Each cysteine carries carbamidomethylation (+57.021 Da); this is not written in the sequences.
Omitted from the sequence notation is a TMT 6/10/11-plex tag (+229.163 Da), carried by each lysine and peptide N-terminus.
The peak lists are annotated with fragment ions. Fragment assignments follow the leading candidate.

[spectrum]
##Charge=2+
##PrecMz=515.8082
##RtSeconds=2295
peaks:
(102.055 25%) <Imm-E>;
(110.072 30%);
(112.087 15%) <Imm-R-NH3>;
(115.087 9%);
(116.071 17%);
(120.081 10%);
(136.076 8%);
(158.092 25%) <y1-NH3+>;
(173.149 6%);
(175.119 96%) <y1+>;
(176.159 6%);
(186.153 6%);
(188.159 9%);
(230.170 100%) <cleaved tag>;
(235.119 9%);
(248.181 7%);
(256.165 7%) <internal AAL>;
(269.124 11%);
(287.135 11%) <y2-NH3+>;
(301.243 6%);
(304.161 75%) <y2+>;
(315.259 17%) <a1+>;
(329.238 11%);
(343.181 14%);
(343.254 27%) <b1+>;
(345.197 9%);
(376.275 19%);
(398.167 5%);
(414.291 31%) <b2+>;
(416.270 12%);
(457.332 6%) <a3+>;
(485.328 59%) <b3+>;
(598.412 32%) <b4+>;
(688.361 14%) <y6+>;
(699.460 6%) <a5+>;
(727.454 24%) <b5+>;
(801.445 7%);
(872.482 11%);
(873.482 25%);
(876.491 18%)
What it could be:
* LAALEER	almost certain
Mods: only the fixed ones
Monoisotopic mass: 1029.6021 Da
Protein match: Olfactomedin-like protein 3 (OLFML3, Q9NRN5)
Protein positions: 34-40
Species: Homo sapiens
Precursor neutral mass: 1029.602 Da
Residues the ladder does not order: none

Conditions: The sample was sourced from Homo sapiens. The sample: run type: fraction series; material: corneal stroma tissue (surgical lenticule); clinical group: myopia; tmt channels: low myopia (3 pools) and high myopia (3 pools); fraction: fraction 5. The digest was prepared with trypsin. Fragmentation by HCD; spectra measured on Q Exactive.